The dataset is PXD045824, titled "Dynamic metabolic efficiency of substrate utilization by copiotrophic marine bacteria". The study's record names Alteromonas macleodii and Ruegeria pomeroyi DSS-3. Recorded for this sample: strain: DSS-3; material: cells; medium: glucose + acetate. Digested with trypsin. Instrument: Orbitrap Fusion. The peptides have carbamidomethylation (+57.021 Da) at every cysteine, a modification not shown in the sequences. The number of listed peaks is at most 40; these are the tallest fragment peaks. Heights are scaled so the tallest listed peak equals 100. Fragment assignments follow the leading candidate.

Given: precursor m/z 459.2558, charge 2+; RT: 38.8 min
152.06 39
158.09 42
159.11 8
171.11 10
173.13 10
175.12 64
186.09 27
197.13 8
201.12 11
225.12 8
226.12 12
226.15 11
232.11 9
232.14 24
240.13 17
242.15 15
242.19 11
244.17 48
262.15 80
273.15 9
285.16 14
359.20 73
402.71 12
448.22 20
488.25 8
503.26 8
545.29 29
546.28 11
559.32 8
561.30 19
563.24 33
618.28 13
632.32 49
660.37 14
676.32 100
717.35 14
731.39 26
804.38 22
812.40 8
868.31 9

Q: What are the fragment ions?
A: 175.12 is y1 +R, 262.15 is y2 +S, 448.22 is y4 +AD, 563.24 is y5 +D, 676.32 is y6 +L, 402.71 is y7++ +K, 242.19 is b2 +LK, 158.09 is y1-NH3

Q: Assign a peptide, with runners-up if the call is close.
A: LKLDADSR, probability 99%

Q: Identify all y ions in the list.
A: y1, y2, y4, y5, y6 and y7.

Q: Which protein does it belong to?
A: Transcriptional regulator, GntR family (SPO1375, Q5LTN8, Ruegeria pomeroyi), residues 206 to 213.